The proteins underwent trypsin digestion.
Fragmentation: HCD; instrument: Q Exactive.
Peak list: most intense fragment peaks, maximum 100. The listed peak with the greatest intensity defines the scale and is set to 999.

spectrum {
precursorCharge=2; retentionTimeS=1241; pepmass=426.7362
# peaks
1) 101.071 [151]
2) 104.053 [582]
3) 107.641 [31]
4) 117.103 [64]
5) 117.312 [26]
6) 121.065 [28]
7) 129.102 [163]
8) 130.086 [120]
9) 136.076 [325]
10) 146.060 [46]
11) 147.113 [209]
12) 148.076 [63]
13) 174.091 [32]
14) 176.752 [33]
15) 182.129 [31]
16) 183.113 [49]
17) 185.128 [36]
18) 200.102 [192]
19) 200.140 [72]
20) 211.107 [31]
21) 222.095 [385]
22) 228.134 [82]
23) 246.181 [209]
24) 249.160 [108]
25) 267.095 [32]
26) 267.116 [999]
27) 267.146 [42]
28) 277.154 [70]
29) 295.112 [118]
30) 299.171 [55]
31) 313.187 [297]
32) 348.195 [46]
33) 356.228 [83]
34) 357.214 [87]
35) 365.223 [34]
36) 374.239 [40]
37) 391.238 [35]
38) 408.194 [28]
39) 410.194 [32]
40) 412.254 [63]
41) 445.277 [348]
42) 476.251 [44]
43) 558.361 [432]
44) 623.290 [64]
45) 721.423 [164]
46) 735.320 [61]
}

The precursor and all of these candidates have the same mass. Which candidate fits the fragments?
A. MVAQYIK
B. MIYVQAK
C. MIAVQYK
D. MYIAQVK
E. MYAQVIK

D, MYIAQVK. Matching b and y ions: 2 for A, 4 for B, 2 for C, 8 for D and 4 for E.

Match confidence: 99%
Fragment matches: y1 (147.113), y2 (246.181), y3 (374.239), y4 (445.277), y5 (558.361), y6 (721.423), b2 (295.112), b3 (408.194), y1-H2O (129.102), y1-NH3 (130.086), y3-H2O (356.228), y3-NH3 (357.214), a2 (267.116), internal-IA (185.128), internal-AQ (200.102), internal-QV-CO (200.140), internal-QV (228.134), internal-YI-CO (249.160), internal-YI (277.154), internal-AQV (299.171), internal-IAQ (313.187), internal-IAQV (412.254), internal-YIAQ (476.251), imm(Q) (101.071), imm(M) (104.053), imm(Y) (136.076)